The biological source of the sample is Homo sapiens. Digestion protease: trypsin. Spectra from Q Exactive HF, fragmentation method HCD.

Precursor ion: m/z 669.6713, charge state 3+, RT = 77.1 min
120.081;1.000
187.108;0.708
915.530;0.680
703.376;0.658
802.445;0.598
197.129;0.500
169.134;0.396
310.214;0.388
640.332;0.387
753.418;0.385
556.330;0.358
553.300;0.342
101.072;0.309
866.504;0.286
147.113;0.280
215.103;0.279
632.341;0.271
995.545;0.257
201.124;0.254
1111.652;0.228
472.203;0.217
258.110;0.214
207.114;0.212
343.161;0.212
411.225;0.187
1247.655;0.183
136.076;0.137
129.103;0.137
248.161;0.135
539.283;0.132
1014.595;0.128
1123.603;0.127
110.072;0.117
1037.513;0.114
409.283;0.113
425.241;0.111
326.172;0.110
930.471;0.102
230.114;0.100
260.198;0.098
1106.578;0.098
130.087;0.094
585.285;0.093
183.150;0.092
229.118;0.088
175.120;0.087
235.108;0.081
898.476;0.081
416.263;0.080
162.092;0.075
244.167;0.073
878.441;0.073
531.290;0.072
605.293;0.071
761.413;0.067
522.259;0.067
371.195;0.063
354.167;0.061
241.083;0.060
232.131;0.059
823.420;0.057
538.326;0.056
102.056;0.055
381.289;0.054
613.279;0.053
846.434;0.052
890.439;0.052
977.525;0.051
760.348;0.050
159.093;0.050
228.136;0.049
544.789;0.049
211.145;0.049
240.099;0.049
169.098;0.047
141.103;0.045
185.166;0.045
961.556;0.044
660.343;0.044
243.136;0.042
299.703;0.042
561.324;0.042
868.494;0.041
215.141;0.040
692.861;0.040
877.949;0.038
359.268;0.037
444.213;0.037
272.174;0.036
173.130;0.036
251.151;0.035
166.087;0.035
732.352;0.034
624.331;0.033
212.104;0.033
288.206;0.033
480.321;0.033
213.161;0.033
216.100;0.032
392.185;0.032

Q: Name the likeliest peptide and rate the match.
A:
1) FSQM(ox)LHPIFEEASDVIK 0.99

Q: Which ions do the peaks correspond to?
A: {"Imm-F": 120.081, "Imm-Q": 101.072, "y1": 147.113, "a2": 207.114, "y11": 1247.655, "y1-H2O": 129.103, "Imm-H": 110.072, "y9": 1037.513, "y16++": 930.471, "y2": 260.198, "y1-NH3": 130.087, "b2": 235.108, "y15-NH3++": 878.441, "y7": 761.413, "Imm-E": 102.056, "y8": 890.439, "b6": 760.348, "y5": 561.324, "y12++": 692.861, "y15-H2O++": 877.949, "y3": 359.268, "a6": 732.352, "y11++": 624.331}
Probable second peptide in the scan: DIPVLVATDVAAR/2 at m/z 670.39, with y1 175.120, b2 229.118, b3 326.172, y4 416.263, b4 425.241, y5 531.290, b5 538.326, y6 632.341, y7 703.376, y8 802.445, y9 915.530, y10 1014.595, y11 1111.652